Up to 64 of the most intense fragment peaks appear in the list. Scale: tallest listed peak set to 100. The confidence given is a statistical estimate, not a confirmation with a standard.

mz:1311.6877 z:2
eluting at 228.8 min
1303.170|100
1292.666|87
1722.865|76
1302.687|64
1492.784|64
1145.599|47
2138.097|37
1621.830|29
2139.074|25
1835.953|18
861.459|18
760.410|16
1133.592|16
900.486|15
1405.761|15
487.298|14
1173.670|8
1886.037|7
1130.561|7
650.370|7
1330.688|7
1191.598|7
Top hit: LQDKSNTLTESIFGNLTSWQIAR
Estimated confidence: 90%
Molecular formula: C115H184N32O38
Theoretical neutral mass: 2621.3449 Da
Source protein: Acetyl-coenzyme A carboxylase carboxyl transferase subunit alpha (accA, Q88MG4)
Residues: 40-62
Observed mass: 2621.361 Da
Order taken from the database: L1-D3, S5-T7, G14-L16, S18-W19, Q20-R23
Peaks accounted for:
y4 487.298
y6 760.410
y7 861.459
y10 1145.599
y11 1292.666
y12 1405.761
y13 1492.784
y14 1621.830
y15 1722.865
y16 1835.953
y19 2138.097
y20^2 1133.592
b8 900.486
b10 1130.561
b12 1330.688
p-H2O^2 1302.687
p-NH3^2 1303.170

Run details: The sample analysed here came from Pseudomonas putida KT2440. Sample details: strain: PaW85 (KT2440 isogenic); material: whole cells; genotype: wild type; medium: M9 glucose + casamino acids; time: mid-log phase. Cleaved with trypsin. Spectrometer: LTQ Orbitrap XL.